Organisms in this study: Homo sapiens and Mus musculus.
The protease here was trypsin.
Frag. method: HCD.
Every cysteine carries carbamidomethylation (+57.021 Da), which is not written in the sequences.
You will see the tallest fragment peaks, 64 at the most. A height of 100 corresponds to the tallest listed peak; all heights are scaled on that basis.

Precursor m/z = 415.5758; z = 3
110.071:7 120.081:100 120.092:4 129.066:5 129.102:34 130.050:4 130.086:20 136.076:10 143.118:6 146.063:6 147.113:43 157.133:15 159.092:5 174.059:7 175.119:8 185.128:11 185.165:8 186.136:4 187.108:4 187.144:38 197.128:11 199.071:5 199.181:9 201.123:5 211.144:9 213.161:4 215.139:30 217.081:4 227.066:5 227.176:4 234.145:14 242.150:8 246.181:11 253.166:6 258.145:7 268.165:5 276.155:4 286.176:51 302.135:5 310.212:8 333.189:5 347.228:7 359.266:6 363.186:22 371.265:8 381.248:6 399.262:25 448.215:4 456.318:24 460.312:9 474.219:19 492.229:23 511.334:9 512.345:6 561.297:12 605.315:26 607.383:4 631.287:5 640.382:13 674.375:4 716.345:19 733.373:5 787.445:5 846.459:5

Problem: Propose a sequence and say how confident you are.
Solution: TLAILQIESEK (confidence 99%)

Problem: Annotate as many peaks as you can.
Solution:
m/z 147.113: y1
m/z 276.155: y2
m/z 363.186: y3
m/z 492.229: y4
m/z 605.315: y5
m/z 733.373: y6
m/z 846.459: y7
m/z 215.139: b2
m/z 286.176: b3
m/z 399.262: b4
m/z 512.345: b5
m/z 129.102: y1-H2O
m/z 130.086: y1-NH3
m/z 258.145: y2-H2O
m/z 474.219: y4-H2O
m/z 716.345: y6-NH3
m/z 197.128: b2-H2O
m/z 268.165: b3-H2O
m/z 381.248: b4-H2O
m/z 187.144: a2
m/z 371.265: a4
m/z 157.133: LA-CO internal
m/z 185.128: LA internal
m/z 199.071: ES-H2O internal
m/z 199.181: IL-CO internal
m/z 217.081: ES internal
m/z 227.176: IL internal
m/z 242.150: LQ internal

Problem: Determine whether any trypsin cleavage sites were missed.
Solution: Missed cleavages: none.

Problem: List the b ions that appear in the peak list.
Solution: b2, b3, b4 and b5.

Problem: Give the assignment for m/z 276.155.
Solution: The signal at m/z 276.155 corresponds to y2, namely the last 2 residues (EK), charge 1+.